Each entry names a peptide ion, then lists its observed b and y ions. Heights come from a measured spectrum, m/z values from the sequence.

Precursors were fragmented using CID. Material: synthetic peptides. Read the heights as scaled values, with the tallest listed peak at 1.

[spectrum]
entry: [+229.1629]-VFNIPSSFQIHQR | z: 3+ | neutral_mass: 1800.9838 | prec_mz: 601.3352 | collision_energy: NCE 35
m/z, int, annotation
175.1190, 0.040, y1
220.6219, 0.030, y3^2
277.1639, 0.010, y4^2
303.1775, 0.110, y2
329.2386, 0.060, b1
341.1932, 0.020, y5^2
414.7274, 0.050, y6^2
440.2365, 0.290, y3
458.2434, 0.100, y7^2
476.3070, 0.080, b2
501.7594, 0.050, y8^2
550.2858, 1.000, y9^2
553.3205, 0.300, y4
590.3500, 0.570, b3
606.8278, 0.030, y10^2
663.8493, 0.030, y11^2
681.3791, 0.240, y5
703.4340, 0.980, b4
737.3835, 0.030, y12^2
750.4141, 0.240, b11^2
800.4868, 0.090, b5
814.4434, 0.480, b12^2
828.4475, 0.090, y6
887.5188, 0.070, b6
915.4796, 0.120, y7
974.5508, 0.080, b7
1002.5115, 0.130, y8
1099.5643, 0.220, y9
1121.6193, 0.020, b8
1249.6779, 0.030, b9
1362.7620, 0.020, b10

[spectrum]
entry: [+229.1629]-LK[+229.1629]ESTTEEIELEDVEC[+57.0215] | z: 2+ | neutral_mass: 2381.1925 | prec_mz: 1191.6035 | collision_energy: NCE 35
m/z, int, annotation
651.2290, 0.010, y5
688.8873, 0.090, b8^2
745.4293, 0.060, b9^2
764.3131, 0.020, y6
809.9506, 0.300, b10^2
829.5547, 0.050, b3
866.4927, 0.150, b11^2
893.3557, 0.020, y7
916.5868, 0.050, b4
931.0140, 0.230, b12^2
988.5274, 1.000, b13^2
1006.4398, 0.020, y8
1017.6345, 0.010, b5
1020.4800, 0.010, y15^2
1038.0616, 0.370, b14^2
1102.5829, 0.710, b15^2
1118.6821, 0.030, b6
1135.4823, 0.010, y9
1247.7247, 0.050, b7
1376.7673, 0.080, b8
1489.8514, 0.130, b9
1618.8940, 0.150, b10
1731.9780, 0.070, b11
1861.0206, 0.030, b12
1976.0476, 0.020, b13

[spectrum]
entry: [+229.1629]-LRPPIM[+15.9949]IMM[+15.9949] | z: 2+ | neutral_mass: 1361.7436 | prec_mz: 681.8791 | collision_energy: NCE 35
m/z, int, annotation
297.0937, 0.060, y2
343.2543, 0.240, b1
403.7761, 0.020, b5^2
410.1778, 0.040, y3
477.2938, 0.080, b6^2
499.3554, 0.190, b2
510.7556, 0.010, y8^2
533.8359, 0.210, b7^2
557.2132, 0.030, y4
596.4081, 0.030, b3
599.3561, 1.000, b8^2
670.2972, 0.010, y5
806.5450, 0.070, b5
864.4028, 0.160, y7
953.5804, 0.090, b6
1020.5039, 0.080, y8
1066.6644, 0.080, b7
1197.7050, 0.070, b8

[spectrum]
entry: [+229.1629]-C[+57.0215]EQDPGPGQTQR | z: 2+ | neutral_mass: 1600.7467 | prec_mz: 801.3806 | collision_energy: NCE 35
m/z, int, annotation
390.2009, 0.010, b1
519.2435, 0.030, b2
647.3020, 0.030, b3
686.3580, 0.050, y6
762.3290, 1.000, b4
840.4323, 0.990, y8

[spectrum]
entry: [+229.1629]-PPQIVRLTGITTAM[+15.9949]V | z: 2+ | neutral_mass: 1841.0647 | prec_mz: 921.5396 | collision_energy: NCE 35
m/z, int, annotation
552.3343, 0.080, b3
596.3742, 0.040, b9^2
652.9162, 0.160, b10^2
665.4184, 0.080, b4
703.4401, 0.200, b11^2
753.9639, 0.440, b12^2
764.4868, 0.120, b5
789.4825, 1.000, b13^2
809.4073, 0.040, y8
863.0002, 0.880, b14^2
1033.6720, 0.040, b7
1078.5925, 0.040, y10
1134.7196, 0.080, b8
1191.7411, 0.040, b9
1304.8252, 0.240, b10
1405.8728, 0.080, b11
1515.8563, 0.080, y14
1577.9576, 0.040, b13

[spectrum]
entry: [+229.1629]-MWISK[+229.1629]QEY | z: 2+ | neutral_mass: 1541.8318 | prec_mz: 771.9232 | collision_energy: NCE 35
m/z, int, annotation
361.2107, 0.150, b1
547.2900, 0.170, b2
552.8356, 0.180, b5^2
616.8649, 0.140, b6^2
660.3741, 0.170, b3
681.3862, 1.000, b7^2
747.4061, 0.050, b4
796.4402, 0.060, y4
883.4723, 0.260, y5
996.5563, 0.190, y6
1104.6639, 0.030, b5
1182.6356, 0.230, y7

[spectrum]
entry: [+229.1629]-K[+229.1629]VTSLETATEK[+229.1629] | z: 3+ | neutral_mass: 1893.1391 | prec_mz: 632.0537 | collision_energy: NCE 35
m/z, int, annotation
294.2177, 0.032, b1^2
303.6866, 0.032, y3^2
343.7519, 0.053, b2^2
376.2757, 0.255, y1
394.2757, 0.138, b3^2
437.7917, 0.266, b4^2
454.2503, 0.021, y6^2
494.3338, 0.287, b5^2
505.3183, 0.213, y2
510.7924, 0.011, y7^2
558.8551, 1.000, b6^2
587.4281, 0.223, b1
604.8322, 0.043, y9^2
606.3660, 0.468, y3
609.3789, 0.681, b7^2
644.8975, 0.277, b8^2
677.4031, 0.287, y4
686.4965, 0.149, b2
695.4213, 0.170, b9^2
759.9426, 0.149, b10^2
778.4508, 0.319, y5
787.5442, 0.021, b3
874.5762, 0.032, b4
907.4934, 0.117, y6
987.6603, 0.032, b5
1020.5775, 0.032, y7
1107.6095, 0.043, y8
1116.7029, 0.053, b6
1208.6571, 0.021, y9
1217.7506, 0.011, b7
1288.7877, 0.011, b8
1307.7256, 0.011, y10

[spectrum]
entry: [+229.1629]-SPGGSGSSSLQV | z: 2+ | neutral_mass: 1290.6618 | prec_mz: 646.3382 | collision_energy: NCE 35
m/z, int, annotation
246.1448, 0.260, y2
317.2022, 0.640, b1
359.2289, 0.060, y3
414.2550, 0.080, b2
446.2609, 0.040, y4
471.2765, 0.040, b3
528.2979, 0.060, b4
533.2930, 0.060, y5
615.3300, 0.160, b5
620.3250, 0.060, y6
672.3514, 0.060, b6
677.3464, 0.060, y7
759.3834, 0.160, b7
764.3785, 0.020, y8
821.4000, 0.020, y9
846.4155, 0.220, b8
933.4475, 0.300, b9
975.4742, 0.480, y11
1046.5316, 1.000, b10

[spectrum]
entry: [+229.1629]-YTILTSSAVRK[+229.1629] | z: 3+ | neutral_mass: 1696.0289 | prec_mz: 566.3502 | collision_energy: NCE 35
m/z, int, annotation
316.2263, 0.033, y3^2
376.2757, 0.667, y1
393.2336, 0.367, b1
395.2608, 0.067, y5^2
438.7769, 0.067, y6^2
489.3007, 0.233, y7^2
494.2812, 0.200, b2
532.3768, 0.167, y2
545.8427, 1.000, y8^2
602.3848, 0.367, y9^2
607.3653, 0.333, b3
631.4453, 0.067, y3
652.9086, 0.900, y10^2
661.3875, 0.467, b10^2
702.4824, 0.067, y4
720.4493, 0.300, b4
789.5144, 0.100, y5
821.4970, 0.133, b5
876.5464, 0.067, y6
908.5291, 0.067, b6
977.5941, 0.133, y7
995.5611, 0.033, b7

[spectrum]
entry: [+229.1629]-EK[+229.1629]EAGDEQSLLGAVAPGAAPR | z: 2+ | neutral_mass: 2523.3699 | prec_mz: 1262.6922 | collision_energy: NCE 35
m/z, int, annotation
414.2459, 0.010, y4
568.3202, 0.250, y6
639.3573, 0.190, y7
716.4707, 0.110, b2
738.4257, 0.080, y8
773.4117, 0.020, b10^2
809.4628, 0.060, y9
829.9537, 0.040, b11^2
845.5133, 0.200, b3
858.4644, 0.050, b12^2
866.4843, 0.220, y10
893.9830, 0.050, b13^2
916.5504, 0.090, b4
943.5172, 0.060, b14^2
973.5718, 0.050, b5
979.5684, 0.190, y11
1083.5895, 0.340, y20^2
1088.5988, 1.000, b6
1091.5914, 0.020, b18^2
1092.6523, 0.060, y12
1127.1100, 0.020, b19^2
1175.6364, 0.070, b20^2
1179.6844, 0.080, y13
1217.6414, 0.100, b7
1307.7430, 0.140, y14
1345.7000, 0.090, b8
1432.7321, 0.050, b9
1436.7856, 0.840, y15
1545.8160, 0.100, b10
1551.8125, 0.040, y16
1608.8340, 0.120, y17
1658.9001, 0.180, b11
1679.8711, 0.200, y18
1715.9216, 0.060, b12
1786.9587, 0.130, b13
1808.9137, 0.080, y19
1886.0271, 0.250, b14
1957.0642, 0.260, b15

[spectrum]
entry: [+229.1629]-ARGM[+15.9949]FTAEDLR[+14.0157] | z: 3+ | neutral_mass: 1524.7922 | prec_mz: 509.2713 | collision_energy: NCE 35
m/z, int, annotation
189.1346, 0.040, y1
229.1579, 0.010, b2^2
302.2187, 0.510, y2
331.1863, 0.020, b4^2
359.6901, 0.010, y6^2
417.2456, 0.030, y3
455.2443, 0.030, b6^2
457.3084, 0.010, b2
490.7629, 0.060, b7^2
535.2527, 0.100, y9^2
546.2882, 0.030, y4
555.2842, 0.040, b8^2
612.7977, 1.000, b9^2
617.3253, 0.050, y5
669.3397, 0.070, b10^2
718.3730, 0.020, y6
865.4414, 0.060, y7

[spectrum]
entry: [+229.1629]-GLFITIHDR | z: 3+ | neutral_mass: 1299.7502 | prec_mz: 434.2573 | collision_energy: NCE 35
m/z, int, annotation
175.1190, 0.160, y1
214.1060, 0.260, y3^2
270.6481, 0.210, y4^2
290.1459, 0.170, y2
321.1719, 0.420, y5^2
377.7140, 0.150, y6^2
400.2757, 0.160, b2
427.2048, 1.000, y3
451.2481, 0.010, y7^2
506.3131, 0.120, b7^2
540.2889, 0.570, y4
547.3442, 0.960, b3
563.8265, 0.240, b8^2
641.3365, 0.730, y5
660.4282, 0.540, b4
754.4206, 0.030, y6
761.4759, 0.260, b5
874.5599, 0.090, b6

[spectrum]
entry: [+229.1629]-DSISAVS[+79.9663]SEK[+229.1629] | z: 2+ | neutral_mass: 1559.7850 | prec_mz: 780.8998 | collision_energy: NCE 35
m/z, int, annotation
345.1971, 0.530, b1
376.2757, 0.590, y1
429.7122, 0.010, y5^2
432.2292, 0.260, b2
465.2308, 0.010, y6^2
505.3183, 0.170, y2
508.7468, 0.030, y7^2
545.3132, 0.540, b3
565.2888, 0.010, y8^2
592.3503, 1.000, y3
632.3453, 0.370, b4
703.3824, 0.410, b5
759.3487, 0.950, y4
802.4508, 0.460, b6
858.4171, 0.070, y5
929.4542, 0.130, y6
969.4492, 0.040, b7
1016.4863, 0.380, y7
1056.4812, 0.050, b8
1129.5703, 0.080, y8
1185.5238, 0.200, b9
1216.6024, 0.460, y9

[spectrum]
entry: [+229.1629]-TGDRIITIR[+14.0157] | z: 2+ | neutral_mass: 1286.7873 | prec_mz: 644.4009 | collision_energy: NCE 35
m/z, int, annotation
189.1346, 0.160, y1
302.2187, 0.070, y2
330.1873, 0.030, b4^2
331.2179, 0.030, b1
386.7294, 0.010, b5^2
388.2393, 0.030, b2
393.2714, 0.320, y6^2
403.2664, 0.050, y3
443.2714, 0.030, b6^2
450.7849, 0.010, y7^2
479.2956, 0.040, y8^2
493.7953, 0.080, b7^2
503.2663, 1.000, b3
516.3504, 0.070, y4
550.3373, 0.210, b8^2
629.4344, 0.320, y5
659.3674, 0.070, b4
772.4515, 0.020, b5
785.5356, 0.650, y6
885.5355, 0.050, b6
900.5625, 0.010, y7
957.5840, 0.020, y8
986.5832, 0.090, b7
1099.6672, 0.510, b8